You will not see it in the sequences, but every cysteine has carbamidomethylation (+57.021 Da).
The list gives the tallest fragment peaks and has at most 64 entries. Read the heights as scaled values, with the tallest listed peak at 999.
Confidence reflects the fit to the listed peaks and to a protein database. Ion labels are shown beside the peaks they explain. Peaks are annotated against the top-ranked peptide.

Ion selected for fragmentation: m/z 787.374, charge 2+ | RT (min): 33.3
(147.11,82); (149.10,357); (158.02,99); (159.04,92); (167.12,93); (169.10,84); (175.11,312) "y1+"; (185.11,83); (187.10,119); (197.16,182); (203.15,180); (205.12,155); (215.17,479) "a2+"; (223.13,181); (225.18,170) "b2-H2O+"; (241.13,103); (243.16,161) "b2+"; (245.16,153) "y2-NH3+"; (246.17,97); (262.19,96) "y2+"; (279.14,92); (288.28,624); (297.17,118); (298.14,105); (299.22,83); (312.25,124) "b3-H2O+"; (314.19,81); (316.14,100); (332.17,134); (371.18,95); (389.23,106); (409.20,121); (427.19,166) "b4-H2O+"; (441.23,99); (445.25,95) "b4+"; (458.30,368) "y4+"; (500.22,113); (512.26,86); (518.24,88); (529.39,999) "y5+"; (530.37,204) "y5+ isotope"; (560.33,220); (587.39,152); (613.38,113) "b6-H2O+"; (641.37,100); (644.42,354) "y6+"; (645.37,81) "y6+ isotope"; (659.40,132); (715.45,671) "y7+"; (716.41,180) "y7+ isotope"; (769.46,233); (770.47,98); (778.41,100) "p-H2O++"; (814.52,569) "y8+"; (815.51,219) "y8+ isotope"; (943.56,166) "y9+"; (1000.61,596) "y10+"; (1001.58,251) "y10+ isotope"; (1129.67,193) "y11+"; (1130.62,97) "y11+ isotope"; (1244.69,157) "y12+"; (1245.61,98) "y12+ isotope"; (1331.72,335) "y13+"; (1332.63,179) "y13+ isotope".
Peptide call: ELSDEGEVADAPVSR - 99%
Mods: none
Molecular formula: C64H104N18O28
Calculated monoisotopic mass: 1572.7267 Da
Share of listed intensity explained: 61%
Bond coverage: 12 of 14
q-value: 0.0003
From protein: Uncharacterized protein (Tb09.211.0080, Q38EF3)
Neutral mass: 1572.733 Da

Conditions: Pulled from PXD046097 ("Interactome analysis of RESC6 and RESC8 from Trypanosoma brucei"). The material is from Trypanosoma brucei. The study asks how the organizer protein RESC14 shapes protein interactions within the RNA editing substrate binding complex in Trypanosoma brucei mitochondria. RESC6 and RESC8 were TurboID-tagged in a RESC14 RNAi background, biotinylated mitochondrial proteins were pulled down with streptavidin, and the parental 29-13 cells served as the negative control. Sample conditions: strain: procyclic form 29-13; material: mitochondrial extract; extract: streptavidin pulldown of biotinylated proteins; genotype: RESC6-TurboID, RESC14 RNAi. The proteins had been digested by trypsin. Precursors were fragmented using HCD; instrument: Orbitrap Fusion Lumos. Fragment m/z values are accurate only to about 0.5.